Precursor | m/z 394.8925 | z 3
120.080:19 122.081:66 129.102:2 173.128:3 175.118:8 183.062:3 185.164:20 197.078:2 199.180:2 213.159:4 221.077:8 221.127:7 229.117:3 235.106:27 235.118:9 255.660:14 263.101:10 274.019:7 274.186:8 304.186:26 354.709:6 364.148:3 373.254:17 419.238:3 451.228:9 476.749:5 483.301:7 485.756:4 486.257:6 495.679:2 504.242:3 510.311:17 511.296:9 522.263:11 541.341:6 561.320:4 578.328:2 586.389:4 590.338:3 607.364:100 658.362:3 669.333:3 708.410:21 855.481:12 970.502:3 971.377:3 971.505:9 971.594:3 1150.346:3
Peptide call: VLDFTPHVVR
Certainty: 99%
Mods: none | Theoretical neutral mass: 1181.6557 Da | Precursor mass error: -0.0 ppm | Matched intensity: 65% | Source protein: Intraflagellar transport protein 140 (SS50377_13118, V6LQJ6) | Protein's organism: Spironucleus salmonicida
Labelled peaks:
Imm-F 120.08
y1 175.12
a2 185.16
b2 213.16
int(LD) 229.12
int(DF-CO) 235.11
int(PH) 235.12
y4^2+ 255.66
int(DF) 263.10
y2 274.19
y5^2+ 304.19
y6^2+ 354.71
int(DFT) 364.15
y3 373.25
y7-H2O^2+ 419.24
y8-H2O^2+ 476.75
y8^2+ 485.76
y4 510.31
y5-NH3 590.34
y5 607.36
y6 708.41
y7 855.48
y8 970.50

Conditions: Organism(s): Spironucleus salmonicida. The sample: extract: native anti-HA co-immunoprecipitation eluate. For digestion, trypsin was used. Measurements were performed with Orbitrap Fusion Lumos as the instrument.